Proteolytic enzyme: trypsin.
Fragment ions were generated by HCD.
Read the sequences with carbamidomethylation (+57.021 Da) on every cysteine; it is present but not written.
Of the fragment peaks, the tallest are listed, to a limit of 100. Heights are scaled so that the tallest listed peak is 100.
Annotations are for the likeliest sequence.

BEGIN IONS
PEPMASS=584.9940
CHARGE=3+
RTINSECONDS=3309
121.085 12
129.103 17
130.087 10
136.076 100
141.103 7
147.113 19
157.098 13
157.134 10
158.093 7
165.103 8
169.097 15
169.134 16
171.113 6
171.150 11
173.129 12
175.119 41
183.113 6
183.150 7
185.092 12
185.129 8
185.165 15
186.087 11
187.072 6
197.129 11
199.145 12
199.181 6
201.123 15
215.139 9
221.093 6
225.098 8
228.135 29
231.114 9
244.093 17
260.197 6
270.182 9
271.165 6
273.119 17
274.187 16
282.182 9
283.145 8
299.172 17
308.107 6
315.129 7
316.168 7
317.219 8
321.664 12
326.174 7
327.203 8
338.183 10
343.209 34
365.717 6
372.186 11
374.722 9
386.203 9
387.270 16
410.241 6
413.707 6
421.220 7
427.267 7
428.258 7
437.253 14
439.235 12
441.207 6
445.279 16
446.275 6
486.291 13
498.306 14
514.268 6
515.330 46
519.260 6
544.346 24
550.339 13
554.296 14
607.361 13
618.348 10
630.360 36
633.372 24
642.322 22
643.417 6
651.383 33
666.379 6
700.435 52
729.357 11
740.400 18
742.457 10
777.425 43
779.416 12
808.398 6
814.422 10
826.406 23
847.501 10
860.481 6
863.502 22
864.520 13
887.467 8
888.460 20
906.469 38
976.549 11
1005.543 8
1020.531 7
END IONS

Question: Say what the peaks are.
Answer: {"158.093": "y1-NH3", "175.119": "y1", "185.165": "a2", "274.187": "y2", "282.182": "b3-H2O", "326.174": "int PVE", "338.183": "int SHL", "365.717": "b7-H2O++", "374.722": "b7++", "387.270": "y3", "437.253": "b4", "498.306": "y4-NH3", "515.330": "y4", "550.339": "b5", "630.360": "y5", "633.372": "b6-H2O", "651.383": "b6", "740.400": "b13++", "777.425": "y6", "847.501": "b8", "888.460": "y7-H2O", "906.469": "y7", "976.549": "b9", "1005.543": "y8"}

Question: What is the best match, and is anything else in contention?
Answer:
- LVSHLTPVEFDQLVR (98%)

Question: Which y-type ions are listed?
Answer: y1, y2, y3, y4, y5, y6, y7 and y8.

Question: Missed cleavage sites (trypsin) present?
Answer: There are none.

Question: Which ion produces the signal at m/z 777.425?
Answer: The peak at m/z 777.425 is the ion y6, which here means the last 6 residues (FDQLVR), charge 1+.

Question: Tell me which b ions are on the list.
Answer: b4, b5, b6, b7, b8, b9 and b13.